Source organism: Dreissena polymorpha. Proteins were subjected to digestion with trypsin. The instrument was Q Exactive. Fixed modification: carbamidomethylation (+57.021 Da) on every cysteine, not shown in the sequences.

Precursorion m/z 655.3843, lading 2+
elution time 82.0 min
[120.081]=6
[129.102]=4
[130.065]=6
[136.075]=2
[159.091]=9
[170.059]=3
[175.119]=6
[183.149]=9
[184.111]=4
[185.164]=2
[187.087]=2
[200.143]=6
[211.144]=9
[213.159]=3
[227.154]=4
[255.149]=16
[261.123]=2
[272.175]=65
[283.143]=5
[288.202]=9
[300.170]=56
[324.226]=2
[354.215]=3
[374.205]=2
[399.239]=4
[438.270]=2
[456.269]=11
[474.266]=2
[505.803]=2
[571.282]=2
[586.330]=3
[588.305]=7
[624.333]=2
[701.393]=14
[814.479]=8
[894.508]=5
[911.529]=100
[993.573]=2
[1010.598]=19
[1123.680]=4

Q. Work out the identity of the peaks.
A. immonium W = 159.09, y1 = 175.12, internal PL-28 = 183.15, internal LV-28 = 185.16, internal PL = 211.14, internal LV = 213.16, a2 = 272.18, y2 = 288.20, b2 = 300.17, internal PLL = 324.23, b3 = 399.24, internal PLLN = 438.27, y8^2+ = 456.27, y4 = 474.27, y9^2+ = 505.80, y5-17 = 571.28, y5 = 588.31, internal PLLNGE = 624.33, y6 = 701.39, y7 = 814.48, y8-17 = 894.51, y8 = 911.53, y9-17 = 993.57, y9 = 1010.60, y10 = 1123.68

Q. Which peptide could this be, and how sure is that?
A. WLVPLLNGEIR (0.99)

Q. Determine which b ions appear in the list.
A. b2 and b3.